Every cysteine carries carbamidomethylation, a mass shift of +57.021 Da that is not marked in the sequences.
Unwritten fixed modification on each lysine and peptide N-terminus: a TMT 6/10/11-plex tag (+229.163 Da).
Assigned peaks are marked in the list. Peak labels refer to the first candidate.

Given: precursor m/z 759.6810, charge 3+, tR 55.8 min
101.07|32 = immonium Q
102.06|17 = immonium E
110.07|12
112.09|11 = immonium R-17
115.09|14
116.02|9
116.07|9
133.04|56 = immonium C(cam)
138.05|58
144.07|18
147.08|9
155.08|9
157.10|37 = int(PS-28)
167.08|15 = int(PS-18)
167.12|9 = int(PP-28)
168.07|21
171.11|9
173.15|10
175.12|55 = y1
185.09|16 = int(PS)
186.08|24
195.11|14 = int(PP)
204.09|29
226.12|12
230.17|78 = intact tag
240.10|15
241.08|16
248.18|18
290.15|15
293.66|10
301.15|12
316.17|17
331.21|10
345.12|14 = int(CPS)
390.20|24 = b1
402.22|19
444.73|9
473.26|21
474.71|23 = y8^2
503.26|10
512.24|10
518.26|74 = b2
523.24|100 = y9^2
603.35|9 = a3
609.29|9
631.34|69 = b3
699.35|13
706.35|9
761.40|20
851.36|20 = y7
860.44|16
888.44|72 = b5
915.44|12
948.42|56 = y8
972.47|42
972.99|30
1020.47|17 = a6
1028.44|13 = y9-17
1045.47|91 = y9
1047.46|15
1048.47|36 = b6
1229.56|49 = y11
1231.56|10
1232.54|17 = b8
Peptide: CQLQECPSPPTCQTGER
Assignment confidence: near certain, 99%
Modified residues: only the fixed ones | Theoretical neutral mass: 2276.0187 Da | Mass error: +1.1 ppm | Matched intensity: 63% | Protein: Submaxillary mucin-like protein (F6V6S5) | Position in protein: 282-298 | Neutral mass: 2276.021 Da | Cleavage: one end was not made by the enzyme

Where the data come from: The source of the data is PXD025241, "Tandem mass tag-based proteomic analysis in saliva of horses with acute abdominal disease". The sample originates from Equus caballus. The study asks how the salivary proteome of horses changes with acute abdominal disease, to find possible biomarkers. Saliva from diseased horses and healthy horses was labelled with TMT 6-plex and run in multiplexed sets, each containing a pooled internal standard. Sample conditions: material: saliva; mixed conditions: acute abdominal disease and healthy horses with pooled internal standard. Proteins were proteolysed with trypsin. Instrument: Q Exactive Plus.